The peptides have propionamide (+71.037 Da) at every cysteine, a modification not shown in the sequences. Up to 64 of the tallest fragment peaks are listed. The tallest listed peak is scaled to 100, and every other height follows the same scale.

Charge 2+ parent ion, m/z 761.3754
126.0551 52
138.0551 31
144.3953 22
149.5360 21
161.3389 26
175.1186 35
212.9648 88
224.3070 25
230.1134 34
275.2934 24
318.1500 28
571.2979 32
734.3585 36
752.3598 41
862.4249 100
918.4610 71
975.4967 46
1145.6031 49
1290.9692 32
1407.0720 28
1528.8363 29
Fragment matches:
175.1186,y1 +R
571.2979,y5
734.3585,y6 +Y
862.4249,y7 +Q
975.4967,y8 +I
1145.6031,y10 +GL
230.1134,b2 +TQ
318.1500,internal M(ox)GL
Suggested sequence: TQM(ox)GLIQYANNPR
Estimated probability: 99%
PTMs: oxidation on M3; Elemental formula: C64H104N20O21S; Calculated mass: 1520.7406 Da; Bonds covered: 7 of 12; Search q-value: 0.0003; Protein match: Integrin alpha-2 (ITGA2, P53710); Residues: 198-210; Species: Bos taurus; Order not fixed by the main ion series: T1-Q2, G4-L5, A9-P12

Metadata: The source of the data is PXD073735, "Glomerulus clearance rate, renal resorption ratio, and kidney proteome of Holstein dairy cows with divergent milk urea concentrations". In terms of species, the sample is from Bos taurus. The sample: strain: German Holstein; material: kidney cortex and medulla; medium: total mixed ration, 15% crude protein. The proteins underwent trypsin digestion. Spectrometer: Q Exactive HF.